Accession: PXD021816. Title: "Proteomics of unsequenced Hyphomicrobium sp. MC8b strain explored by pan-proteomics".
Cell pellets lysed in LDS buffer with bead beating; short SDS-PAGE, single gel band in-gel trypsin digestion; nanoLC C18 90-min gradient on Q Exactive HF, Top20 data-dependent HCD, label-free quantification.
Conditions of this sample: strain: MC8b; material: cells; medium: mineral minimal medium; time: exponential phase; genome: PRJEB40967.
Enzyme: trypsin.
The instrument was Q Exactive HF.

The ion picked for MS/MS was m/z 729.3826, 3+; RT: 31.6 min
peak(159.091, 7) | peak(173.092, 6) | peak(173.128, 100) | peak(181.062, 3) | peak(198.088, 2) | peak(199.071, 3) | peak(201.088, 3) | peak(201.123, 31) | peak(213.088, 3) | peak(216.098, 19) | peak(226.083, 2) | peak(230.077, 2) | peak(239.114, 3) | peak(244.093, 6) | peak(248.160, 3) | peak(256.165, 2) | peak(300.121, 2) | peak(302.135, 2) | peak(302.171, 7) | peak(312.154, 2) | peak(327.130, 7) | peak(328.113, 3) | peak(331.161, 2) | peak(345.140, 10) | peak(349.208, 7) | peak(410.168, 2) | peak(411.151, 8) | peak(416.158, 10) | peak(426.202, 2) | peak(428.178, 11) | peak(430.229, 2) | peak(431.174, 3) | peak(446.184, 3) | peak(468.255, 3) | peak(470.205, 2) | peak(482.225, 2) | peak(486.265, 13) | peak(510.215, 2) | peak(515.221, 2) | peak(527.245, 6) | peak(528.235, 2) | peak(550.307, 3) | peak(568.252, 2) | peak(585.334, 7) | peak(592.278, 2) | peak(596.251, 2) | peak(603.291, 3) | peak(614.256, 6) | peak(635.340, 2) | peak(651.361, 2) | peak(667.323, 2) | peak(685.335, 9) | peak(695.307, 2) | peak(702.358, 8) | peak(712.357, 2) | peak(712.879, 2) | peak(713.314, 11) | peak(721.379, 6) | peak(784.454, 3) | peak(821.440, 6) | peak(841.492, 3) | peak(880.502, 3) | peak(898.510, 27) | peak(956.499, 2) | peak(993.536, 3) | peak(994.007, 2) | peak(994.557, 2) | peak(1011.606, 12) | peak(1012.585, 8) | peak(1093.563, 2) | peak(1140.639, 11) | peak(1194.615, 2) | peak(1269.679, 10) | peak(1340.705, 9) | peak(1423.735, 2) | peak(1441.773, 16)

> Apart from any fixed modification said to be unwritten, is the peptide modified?
No, none.

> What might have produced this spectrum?
TVTNETVTAEELGGAKVHTTK
Posterior probability: 99%

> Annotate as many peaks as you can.
173.09 is internal TA, 173.13 is a2, 198.09 is internal TN-H2O, 201.09 is internal AE, 201.12 is b2, 216.10 is internal TN, 226.08 is internal NE-H2O, 239.11 is internal HT, 244.09 is internal NE, 248.16 is y2, 302.14 is internal TAE, 302.17 is b3, 327.13 is internal TNE-H2O, 345.14 is internal TNE, 349.21 is y3, 431.17 is internal TAEE, 446.18 is internal TNET, 468.26 is y4-H2O, 486.27 is y4, 527.25 is b5-H2O, 528.24 is b5-NH3, 585.33 is y5, 635.34 is y12^2, 712.88 is y14-NH3^2, 721.38 is y14^2, 784.45 is y7, 821.44 is y16^2, 841.49 is y8, 880.50 is y9-H2O, 898.51 is y9, 994.56 is y10-NH3, 1011.61 is y10, 1093.56 is prec^2, 1140.64 is y11, 1269.68 is y12, 1340.71 is y13, 1423.74 is y14-H2O, 1441.77 is y14

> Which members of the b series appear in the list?
b2 and b3.